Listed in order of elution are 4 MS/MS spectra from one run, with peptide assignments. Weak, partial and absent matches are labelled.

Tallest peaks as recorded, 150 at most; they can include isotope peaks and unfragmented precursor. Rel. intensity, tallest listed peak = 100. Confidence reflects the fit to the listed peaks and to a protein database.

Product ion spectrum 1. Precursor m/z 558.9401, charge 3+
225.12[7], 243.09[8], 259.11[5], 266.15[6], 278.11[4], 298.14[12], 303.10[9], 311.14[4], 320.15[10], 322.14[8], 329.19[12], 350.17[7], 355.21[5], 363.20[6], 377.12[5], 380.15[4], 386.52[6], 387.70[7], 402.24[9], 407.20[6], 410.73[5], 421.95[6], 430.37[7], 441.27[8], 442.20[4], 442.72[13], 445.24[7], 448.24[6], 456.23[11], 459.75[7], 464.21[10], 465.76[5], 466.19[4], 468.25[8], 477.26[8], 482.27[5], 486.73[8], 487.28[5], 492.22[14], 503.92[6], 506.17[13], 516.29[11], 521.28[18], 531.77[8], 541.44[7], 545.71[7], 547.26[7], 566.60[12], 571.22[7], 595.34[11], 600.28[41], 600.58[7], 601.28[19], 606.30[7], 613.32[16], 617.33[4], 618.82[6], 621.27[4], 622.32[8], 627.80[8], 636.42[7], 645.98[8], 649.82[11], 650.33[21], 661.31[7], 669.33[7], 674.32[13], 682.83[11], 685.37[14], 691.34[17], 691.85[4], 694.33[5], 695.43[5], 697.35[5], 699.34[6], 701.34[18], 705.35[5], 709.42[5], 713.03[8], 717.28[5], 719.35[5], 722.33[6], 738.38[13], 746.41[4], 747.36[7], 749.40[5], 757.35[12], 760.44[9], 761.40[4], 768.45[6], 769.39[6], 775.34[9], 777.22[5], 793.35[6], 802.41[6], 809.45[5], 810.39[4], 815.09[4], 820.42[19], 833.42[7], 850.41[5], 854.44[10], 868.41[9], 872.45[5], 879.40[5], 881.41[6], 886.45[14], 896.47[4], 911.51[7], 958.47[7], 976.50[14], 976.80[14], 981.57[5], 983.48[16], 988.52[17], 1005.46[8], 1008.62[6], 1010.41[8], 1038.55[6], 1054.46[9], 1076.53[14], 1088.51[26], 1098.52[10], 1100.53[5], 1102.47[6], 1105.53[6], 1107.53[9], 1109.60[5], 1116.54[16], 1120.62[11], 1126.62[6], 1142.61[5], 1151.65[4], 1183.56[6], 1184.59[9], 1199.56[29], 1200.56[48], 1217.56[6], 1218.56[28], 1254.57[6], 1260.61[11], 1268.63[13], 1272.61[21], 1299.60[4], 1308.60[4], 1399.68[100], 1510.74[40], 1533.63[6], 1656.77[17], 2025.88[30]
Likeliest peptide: FQTVTDYGKDLMEK - 0.99
Peak labels:
mz,ion
407.20,y3
820.42,y7
983.48,y8
1098.52,y9
1199.56,y10
600.28,y10^2
649.82,y11^2
1268.63,b11
802.41,y7-H2O
259.11,b2-NH3
674.32,b6-H2O
380.15,int. TDY

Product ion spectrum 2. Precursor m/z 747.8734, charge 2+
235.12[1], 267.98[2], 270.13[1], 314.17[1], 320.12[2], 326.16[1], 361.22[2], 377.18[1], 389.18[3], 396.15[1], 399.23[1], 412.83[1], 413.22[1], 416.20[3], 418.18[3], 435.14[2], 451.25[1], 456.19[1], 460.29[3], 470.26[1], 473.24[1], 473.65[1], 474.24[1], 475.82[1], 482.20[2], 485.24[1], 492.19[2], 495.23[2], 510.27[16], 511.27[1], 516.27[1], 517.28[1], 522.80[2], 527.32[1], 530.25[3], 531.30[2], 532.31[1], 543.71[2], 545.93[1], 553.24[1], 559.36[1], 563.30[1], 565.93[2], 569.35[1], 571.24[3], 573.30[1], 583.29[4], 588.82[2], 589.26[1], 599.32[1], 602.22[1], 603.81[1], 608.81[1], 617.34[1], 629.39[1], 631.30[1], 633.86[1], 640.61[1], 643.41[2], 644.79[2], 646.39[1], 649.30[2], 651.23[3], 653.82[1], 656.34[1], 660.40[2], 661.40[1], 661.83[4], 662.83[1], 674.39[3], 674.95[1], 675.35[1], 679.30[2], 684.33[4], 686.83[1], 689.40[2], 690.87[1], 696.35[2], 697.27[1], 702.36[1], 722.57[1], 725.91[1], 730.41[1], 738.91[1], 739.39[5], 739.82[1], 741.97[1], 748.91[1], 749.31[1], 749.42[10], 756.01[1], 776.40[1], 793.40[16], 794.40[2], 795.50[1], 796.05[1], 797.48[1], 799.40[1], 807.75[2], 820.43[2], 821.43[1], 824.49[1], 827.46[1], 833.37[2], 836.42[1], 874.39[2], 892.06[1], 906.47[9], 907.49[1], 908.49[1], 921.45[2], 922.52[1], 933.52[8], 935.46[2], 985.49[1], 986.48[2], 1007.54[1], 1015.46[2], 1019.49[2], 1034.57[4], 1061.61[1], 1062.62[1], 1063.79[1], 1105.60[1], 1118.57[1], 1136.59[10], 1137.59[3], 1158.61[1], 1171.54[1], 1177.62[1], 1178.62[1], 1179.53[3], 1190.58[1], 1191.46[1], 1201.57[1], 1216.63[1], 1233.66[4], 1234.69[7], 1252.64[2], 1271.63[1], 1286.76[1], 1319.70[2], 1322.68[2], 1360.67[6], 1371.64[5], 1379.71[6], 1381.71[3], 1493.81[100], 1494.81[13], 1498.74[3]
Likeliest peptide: ATWTELPWPHEK - 0.99
Peak labels:
mz,ion
413.22,y3
510.27,y4
696.35,y5
793.40,y6
906.47,y7
1136.59,y9
1322.68,y10
661.83,y10^2
589.26,b5
702.36,b6
799.40,b7
985.49,b8
1118.57,y9-H2O
571.24,b5-H2O
684.33,b6-H2O
1201.57,b10-H2O
389.18,int. TWT
794.40,y6+i
1137.59,y9+i

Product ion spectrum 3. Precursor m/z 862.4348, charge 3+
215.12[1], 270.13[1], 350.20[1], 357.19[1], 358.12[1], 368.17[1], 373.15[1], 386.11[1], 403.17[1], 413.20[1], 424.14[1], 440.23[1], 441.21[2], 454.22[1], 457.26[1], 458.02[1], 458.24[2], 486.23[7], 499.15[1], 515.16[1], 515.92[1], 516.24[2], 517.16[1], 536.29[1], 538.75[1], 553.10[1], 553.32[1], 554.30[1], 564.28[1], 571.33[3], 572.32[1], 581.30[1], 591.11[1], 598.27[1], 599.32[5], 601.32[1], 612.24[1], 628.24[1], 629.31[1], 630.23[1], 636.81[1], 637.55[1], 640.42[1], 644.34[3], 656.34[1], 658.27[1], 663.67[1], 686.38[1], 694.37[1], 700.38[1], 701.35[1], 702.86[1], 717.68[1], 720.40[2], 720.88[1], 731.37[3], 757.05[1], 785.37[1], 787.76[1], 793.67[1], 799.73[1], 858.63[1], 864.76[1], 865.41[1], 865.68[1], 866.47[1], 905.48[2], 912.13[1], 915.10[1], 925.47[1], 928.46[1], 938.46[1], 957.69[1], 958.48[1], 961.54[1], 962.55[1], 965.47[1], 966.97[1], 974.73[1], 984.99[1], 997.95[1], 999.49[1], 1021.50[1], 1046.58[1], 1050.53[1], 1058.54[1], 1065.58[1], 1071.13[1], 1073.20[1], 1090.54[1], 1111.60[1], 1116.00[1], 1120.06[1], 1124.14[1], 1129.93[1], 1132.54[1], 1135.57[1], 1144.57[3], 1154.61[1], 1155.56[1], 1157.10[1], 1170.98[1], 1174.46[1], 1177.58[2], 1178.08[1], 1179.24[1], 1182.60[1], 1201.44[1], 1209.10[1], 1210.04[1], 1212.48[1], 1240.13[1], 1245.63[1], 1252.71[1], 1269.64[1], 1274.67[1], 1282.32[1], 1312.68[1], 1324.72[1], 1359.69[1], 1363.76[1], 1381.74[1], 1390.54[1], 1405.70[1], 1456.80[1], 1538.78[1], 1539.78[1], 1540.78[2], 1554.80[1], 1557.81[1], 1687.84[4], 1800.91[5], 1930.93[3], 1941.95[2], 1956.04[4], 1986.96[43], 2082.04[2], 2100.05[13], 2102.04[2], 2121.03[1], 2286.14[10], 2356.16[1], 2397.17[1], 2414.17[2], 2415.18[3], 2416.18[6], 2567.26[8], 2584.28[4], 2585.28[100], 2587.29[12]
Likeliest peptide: GLEWVANIKQDGSEK[+57.0215]YYVDSVK - 0.10; else GLEWVANIK[+57.0215]QDGSEKYYVDSVK - 0.10; else GLEWVANIKQDGSE[+57.0215]KYYVDSVK - 0.05; else GLEWVANIKQDGSEKYYVD[+57.0215]SVK - 0.05
Peak labels under the best match:
mz,ion
1058.54,y8
965.47,y16^2
2100.05,y18
1050.53,y18^2
2286.14,y19
2415.18,y20
486.23,b4
656.34,b6
938.46,b16^2
629.31,y10-NH3^2
2082.04,y18-H2O
2397.17,y20-H2O
2121.03,b18-NH3
458.24,a4
2585.28,precursor
2416.18,y20+i

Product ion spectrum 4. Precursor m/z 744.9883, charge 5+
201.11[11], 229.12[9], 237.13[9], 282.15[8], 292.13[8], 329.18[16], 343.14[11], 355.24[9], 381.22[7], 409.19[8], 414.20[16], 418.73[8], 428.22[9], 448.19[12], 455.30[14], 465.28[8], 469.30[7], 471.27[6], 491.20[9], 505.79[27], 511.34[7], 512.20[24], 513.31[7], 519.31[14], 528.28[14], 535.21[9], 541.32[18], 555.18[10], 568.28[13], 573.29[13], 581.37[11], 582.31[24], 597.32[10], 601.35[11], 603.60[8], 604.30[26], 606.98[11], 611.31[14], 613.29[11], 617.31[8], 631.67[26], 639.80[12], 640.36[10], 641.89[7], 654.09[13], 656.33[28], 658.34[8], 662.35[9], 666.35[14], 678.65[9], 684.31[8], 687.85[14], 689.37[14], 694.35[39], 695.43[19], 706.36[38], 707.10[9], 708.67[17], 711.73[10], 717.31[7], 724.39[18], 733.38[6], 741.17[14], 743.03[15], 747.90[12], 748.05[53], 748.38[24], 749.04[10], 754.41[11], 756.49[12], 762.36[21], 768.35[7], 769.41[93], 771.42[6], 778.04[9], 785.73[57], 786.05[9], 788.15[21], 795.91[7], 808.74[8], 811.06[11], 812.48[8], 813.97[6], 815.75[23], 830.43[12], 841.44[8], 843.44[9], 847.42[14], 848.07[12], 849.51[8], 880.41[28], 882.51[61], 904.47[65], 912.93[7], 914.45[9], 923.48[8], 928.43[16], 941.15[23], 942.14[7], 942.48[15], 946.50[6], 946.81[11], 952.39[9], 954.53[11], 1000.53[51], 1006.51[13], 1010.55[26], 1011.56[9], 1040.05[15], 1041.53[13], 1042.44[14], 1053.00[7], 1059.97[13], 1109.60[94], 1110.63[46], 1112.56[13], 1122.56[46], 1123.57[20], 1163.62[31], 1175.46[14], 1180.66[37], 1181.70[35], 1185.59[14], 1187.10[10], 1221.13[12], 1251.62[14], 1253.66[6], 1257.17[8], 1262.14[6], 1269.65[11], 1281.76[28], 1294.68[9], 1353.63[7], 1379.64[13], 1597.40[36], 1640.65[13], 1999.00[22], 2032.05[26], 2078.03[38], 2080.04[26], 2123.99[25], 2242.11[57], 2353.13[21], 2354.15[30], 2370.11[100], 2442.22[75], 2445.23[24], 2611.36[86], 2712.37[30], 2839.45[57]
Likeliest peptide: LEIGQDLIQVAVAQYADTVRPEFYFNTHPTKR as its M+1 isotope - 0.30; else LEIGQDLIQVAVAQ[+0.9840]YADTVRPEFYFNTHPTKR - 0.05
Peak labels under the best match:
mz,ion
1000.53,y8
1163.62,y9
582.31,y9^2
631.67,y15^3
1040.05,y17^2
2242.11,y18
748.05,y18^3
1185.59,y19^2
1221.13,y20^2
847.42,y21^3
2611.36,y22
946.81,y24^3
656.33,b6
769.41,b7
882.51,b8
1010.55,b9
1109.60,b10
1180.66,b11
418.73,y7-NH3^2
573.29,y9-H2O^2
1112.56,y18-H2O^2
2353.13,y19-NH3
1262.14,y21-NH3^2
741.17,precursor-H2O^5
355.24,int. LIQ
414.20,int. IGQD
748.38,y18^3+i
1011.56,b9+i
2354.15,y19-NH3+i

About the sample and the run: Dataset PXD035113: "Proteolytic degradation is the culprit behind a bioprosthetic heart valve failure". The sample is from Homo sapiens. Proteins were proteolysed with trypsin. The instrument used was maXis.